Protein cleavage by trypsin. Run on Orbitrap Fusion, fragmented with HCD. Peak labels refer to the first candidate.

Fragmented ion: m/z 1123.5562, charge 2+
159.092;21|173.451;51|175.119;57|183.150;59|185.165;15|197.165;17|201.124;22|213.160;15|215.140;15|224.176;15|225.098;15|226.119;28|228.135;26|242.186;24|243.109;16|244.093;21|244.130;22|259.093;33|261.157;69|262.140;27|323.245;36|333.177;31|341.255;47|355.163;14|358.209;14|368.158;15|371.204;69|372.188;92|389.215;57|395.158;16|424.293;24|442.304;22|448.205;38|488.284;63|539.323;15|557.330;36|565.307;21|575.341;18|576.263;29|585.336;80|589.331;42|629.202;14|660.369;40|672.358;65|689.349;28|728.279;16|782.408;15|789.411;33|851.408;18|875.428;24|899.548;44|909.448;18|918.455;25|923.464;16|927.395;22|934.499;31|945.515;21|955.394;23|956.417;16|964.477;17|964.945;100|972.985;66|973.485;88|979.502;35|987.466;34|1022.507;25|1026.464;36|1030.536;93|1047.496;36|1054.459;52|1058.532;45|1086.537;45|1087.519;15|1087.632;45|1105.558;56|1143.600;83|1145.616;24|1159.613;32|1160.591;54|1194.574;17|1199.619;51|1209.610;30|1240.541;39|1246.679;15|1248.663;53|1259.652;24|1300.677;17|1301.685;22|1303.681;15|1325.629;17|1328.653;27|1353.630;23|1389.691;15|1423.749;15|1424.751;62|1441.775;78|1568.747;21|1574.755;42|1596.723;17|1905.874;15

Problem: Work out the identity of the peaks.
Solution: y3-NH3 = 372.188; y3-H2O = 371.204; y2 = 261.157; b6 = 672.358; y4 = 488.284; y3 = 389.215; y10 = 1160.591; b11 = 1199.619; b3 = 341.255; a10 = 1058.532; b10 = 1086.537; y14 = 1574.755; y5 = 589.331; y6 = 660.369; b5 = 557.330; b3-H2O = 323.245; y9 = 1047.496; b9 = 987.466; y7 = 789.411; b12 = 1328.653; y8 = 918.455; b2 = 242.186; y11 = 1259.652; b4-H2O = 424.293; b4 = 442.304; y2-NH3 = 244.130; b14-H2O = 1568.747; y17 = 1905.874; b2-H2O = 224.176; b5-H2O = 539.323

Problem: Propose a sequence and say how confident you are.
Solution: KLVTDN[+0.9840]GEEVIEEEATVQNK
Match confidence: 99%

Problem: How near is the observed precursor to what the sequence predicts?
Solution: By calculation the m/z is 1123.5554, which means an error of +0.8 ppm.

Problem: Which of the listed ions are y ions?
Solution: y2, y3, y4, y5, y6, y7, y8, y9, y10, y11, y14 and y17.